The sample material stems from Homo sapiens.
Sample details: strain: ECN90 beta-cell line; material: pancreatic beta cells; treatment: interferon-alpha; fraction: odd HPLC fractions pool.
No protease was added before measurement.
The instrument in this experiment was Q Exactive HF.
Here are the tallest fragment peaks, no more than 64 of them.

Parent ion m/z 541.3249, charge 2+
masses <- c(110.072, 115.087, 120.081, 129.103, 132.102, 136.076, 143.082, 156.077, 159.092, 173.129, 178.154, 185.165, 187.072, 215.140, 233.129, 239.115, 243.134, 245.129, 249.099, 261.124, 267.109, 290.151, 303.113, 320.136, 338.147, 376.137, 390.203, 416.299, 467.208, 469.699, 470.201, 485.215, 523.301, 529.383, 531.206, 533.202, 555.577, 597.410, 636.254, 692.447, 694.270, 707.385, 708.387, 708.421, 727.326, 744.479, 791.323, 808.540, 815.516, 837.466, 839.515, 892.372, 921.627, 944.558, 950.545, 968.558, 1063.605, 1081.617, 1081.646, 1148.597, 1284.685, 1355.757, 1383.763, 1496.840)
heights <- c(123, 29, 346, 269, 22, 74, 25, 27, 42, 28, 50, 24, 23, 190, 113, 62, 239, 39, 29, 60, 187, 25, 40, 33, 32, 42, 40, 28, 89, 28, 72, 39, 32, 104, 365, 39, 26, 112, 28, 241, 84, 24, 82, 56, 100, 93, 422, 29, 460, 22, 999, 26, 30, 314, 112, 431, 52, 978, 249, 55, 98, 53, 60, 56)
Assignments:
ion	m/z
y1	132.10
y3	416.30
y4	529.38
y5	692.45
y6	839.52
y7	968.56
b2	243.13
b3	390.20
b7	950.55
a2	215.14
parent	1081.65
immonium F	120.08
immonium Y	136.08
Best candidate: LEFYLRKI, probability 99%
Molecular formula: C53H84N12O12
Precursor mass error: +1.9 ppm
Intensity explained: 37%
Cleavages seen: 6 of 7
Measured neutral mass: 1080.635 Da
Order taken from the database: R6-K7
Likely also present: HEAFPLRVI/2 at m/z 541.31, with b2 267.11, b3 338.15, b4 485.22, y5 597.41, y6 744.48, y7 815.52, y8 944.56